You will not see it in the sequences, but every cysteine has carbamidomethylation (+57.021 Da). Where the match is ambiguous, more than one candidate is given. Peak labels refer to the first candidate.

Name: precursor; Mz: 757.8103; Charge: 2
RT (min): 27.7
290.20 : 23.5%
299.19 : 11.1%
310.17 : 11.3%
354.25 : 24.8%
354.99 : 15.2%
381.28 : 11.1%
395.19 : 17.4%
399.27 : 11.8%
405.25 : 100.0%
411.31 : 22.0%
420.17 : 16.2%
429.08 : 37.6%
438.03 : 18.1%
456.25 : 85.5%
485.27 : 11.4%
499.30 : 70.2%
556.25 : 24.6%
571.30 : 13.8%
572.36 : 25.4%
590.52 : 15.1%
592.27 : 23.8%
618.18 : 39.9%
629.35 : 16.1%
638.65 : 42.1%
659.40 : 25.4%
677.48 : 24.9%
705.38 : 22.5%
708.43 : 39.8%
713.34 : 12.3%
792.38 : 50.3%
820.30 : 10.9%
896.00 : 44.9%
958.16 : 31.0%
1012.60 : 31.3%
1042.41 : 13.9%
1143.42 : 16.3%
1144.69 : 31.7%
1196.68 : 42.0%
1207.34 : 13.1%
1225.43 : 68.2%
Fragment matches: 290.20 y(2) | 405.25 y(3) | 677.48 y(6) | 792.38 y(7) | 1042.41 y(9) | 1143.42 y(10) | 1225.43 b(12) | 659.40 y(6)-H2O | 354.25 b(4)-H2O | 456.25 b(5)-NH3 | 705.38 b(7)-H2O | 820.30 b(8)-H2O | 572.36 y(10)^2+ or y(5)-H2O
What it could be: {"QAGDTYSDSNADDR": "confident"}
Mass error: +9.5 ppm
Observed mass: 1513.606 Da
Residues the ladder does not order: Q1-D4, Y6-S7, S9-A11, D13-R14

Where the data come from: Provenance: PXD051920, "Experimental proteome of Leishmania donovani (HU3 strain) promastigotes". Species of origin: Leishmania donovani. Experimental condition: strain: HU3; material: promastigote cells; time: mid-logarithmic growth phase; medium: RPMI with 10% fetal bovine serum and hemin. Digest: trypsin. Instrument for these spectra: LTQ Orbitrap Velos. MS2 resolution: low (0.5 m/z tolerance).